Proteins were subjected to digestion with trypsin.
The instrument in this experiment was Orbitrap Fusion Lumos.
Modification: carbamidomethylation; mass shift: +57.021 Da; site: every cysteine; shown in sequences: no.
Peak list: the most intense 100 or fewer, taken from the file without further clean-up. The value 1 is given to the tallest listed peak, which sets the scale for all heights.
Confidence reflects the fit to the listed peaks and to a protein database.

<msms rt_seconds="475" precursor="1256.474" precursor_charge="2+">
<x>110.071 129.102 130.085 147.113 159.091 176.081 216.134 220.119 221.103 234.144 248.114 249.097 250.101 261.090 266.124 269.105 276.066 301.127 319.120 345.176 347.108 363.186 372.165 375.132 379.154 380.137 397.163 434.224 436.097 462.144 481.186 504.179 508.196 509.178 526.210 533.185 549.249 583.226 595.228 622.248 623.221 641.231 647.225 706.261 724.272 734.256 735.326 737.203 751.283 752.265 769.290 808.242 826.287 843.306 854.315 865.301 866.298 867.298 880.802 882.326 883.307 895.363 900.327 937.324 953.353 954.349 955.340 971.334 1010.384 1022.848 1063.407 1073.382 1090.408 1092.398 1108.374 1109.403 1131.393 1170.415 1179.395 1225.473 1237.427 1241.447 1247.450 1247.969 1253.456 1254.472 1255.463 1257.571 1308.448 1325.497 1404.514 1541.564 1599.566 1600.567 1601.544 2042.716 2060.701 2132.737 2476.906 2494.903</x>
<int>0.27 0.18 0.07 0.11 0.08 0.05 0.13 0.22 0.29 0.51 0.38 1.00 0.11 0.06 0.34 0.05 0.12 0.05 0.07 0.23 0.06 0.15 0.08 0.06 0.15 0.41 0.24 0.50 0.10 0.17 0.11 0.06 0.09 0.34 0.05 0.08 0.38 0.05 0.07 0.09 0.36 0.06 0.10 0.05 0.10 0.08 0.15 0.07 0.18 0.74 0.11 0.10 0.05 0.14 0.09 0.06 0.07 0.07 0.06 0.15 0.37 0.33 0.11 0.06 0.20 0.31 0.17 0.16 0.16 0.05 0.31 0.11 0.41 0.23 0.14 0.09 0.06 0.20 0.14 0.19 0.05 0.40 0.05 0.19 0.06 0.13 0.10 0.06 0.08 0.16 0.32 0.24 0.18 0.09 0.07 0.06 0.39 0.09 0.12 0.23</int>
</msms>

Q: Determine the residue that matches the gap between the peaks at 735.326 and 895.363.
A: Gap: 160.037 | Match: cysteine (C) with carbamidomethylation | Residue mass: 160.031

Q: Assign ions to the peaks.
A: y1 at 147.113; y2 at 234.144; y3 at 363.186; y4 at 434.224; y5 at 549.249; y6 at 735.326; y7 at 895.363; y8 at 1010.384; y9 at 1170.415; y10 at 1241.447; y11 at 1404.514; y12 at 1541.564; b2 at 266.124; b3 at 397.163; b4 at 526.210; b6 at 769.290; b7 at 900.327; y1-H2O at 129.102; y1-NH3 at 130.085; y2-H2O at 216.134; y3-H2O at 345.176; b2-H2O at 248.114; b2-NH3 at 249.097; b3-H2O at 379.154; b3-NH3 at 380.137; b4-H2O at 508.196; b4-NH3 at 509.178; b5-NH3 at 623.221; b6-H2O at 751.283; b6-NH3 at 752.265; b7-H2O at 882.326; b7-NH3 at 883.307; b8-H2O at 953.353; b8-NH3 at 954.349; b9-H2O at 1090.408; b10-NH3 at 1254.472; b11-NH3 at 1325.497; b13-H2O at 1599.566; b14-NH3++ at 880.802; b16-H2O at 2060.701; b17-NH3 at 2132.737; b18-NH3++ at 1131.393; int. ME at 261.090; int. HM at 269.105; int. CD at 276.066; int. HY at 301.127; int. AHY at 372.165; int. MEN at 375.132; int. CDC at 436.097; int. DCW at 462.144; immonium H at 110.071; immonium W at 159.091; b2-NH3 iso1 at 250.101; b13-H2O iso1 at 1600.567

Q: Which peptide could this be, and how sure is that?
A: QHMENEMAHYACDCWDAESK (prob. 0.99)

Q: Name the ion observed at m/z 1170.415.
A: The ion observed at m/z 1170.415 is y9. It represents the last 9 residues (CDCWDAESK), charge 1+.

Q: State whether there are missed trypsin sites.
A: Missed cleavages: none.